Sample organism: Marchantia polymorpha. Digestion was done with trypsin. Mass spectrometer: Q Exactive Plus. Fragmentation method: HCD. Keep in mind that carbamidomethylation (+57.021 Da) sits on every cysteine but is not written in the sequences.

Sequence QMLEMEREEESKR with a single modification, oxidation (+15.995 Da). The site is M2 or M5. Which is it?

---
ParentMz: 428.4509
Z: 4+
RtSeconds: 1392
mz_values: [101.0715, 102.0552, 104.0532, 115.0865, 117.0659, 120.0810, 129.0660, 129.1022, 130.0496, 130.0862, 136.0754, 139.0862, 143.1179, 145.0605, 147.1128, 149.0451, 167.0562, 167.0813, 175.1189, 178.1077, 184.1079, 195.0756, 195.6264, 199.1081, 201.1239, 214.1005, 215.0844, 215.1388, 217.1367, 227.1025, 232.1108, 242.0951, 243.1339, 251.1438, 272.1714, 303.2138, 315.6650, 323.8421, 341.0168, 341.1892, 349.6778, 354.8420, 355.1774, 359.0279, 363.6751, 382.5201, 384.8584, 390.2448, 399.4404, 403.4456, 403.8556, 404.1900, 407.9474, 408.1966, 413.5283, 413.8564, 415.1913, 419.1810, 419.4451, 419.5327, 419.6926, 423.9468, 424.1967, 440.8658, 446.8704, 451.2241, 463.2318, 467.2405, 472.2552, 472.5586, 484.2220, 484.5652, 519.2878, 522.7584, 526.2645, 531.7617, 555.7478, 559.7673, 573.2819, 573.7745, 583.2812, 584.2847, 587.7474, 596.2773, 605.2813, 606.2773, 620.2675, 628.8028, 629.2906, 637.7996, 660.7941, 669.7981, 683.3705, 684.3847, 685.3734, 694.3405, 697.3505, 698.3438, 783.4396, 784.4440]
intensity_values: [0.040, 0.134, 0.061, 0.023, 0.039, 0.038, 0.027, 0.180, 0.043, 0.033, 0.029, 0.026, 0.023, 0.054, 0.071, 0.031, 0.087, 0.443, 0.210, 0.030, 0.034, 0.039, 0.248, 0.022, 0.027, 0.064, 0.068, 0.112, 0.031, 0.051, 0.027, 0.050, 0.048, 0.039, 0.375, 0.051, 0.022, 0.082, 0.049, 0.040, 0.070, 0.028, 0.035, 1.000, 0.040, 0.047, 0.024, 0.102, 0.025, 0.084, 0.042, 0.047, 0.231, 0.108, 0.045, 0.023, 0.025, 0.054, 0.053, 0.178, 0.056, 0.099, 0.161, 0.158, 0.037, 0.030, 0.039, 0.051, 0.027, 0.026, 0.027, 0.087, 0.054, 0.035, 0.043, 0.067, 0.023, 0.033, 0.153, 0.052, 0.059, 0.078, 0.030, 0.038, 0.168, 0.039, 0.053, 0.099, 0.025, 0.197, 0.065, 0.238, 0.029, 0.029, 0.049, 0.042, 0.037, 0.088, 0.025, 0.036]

The site turns out to be M5: QMLEM(+15.99)EREEESKR. Take y11^3 at 484.5652, y9^2 at 605.2813 and y10^2 at 669.7981: this evidence fits M5 and not M2.

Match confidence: near certain
Annotated peaks:
a1	101.0715
imm(E)	102.0552
imm(M)	104.0532
y1	175.1189
y3^2	195.6264
a2	232.1108
b2-18	242.0951
y4-18^2	251.1438
y2	303.2138
y5-18^2	315.6650
y8^3	354.8420
b3-18	355.1774
y11^4	363.6751
y3	390.2448
y9^3	403.8556
y9^3 isotope	404.1900
internal-ERE	415.1913
prec-18^4	423.9468
prec-17^4	424.1967
y10^3	446.8704
y7^2	467.2405
b4-18	484.2220
y11^3	484.5652
y4	519.2878
y8-18^2	522.7584
y8^2	531.7617
y9-64^2	573.2819
b9-18^2	587.7474
y9-18^2	596.2773
y9^2	605.2813
y10-64^2	637.7996
y10-18^2	660.7941
y10^2	669.7981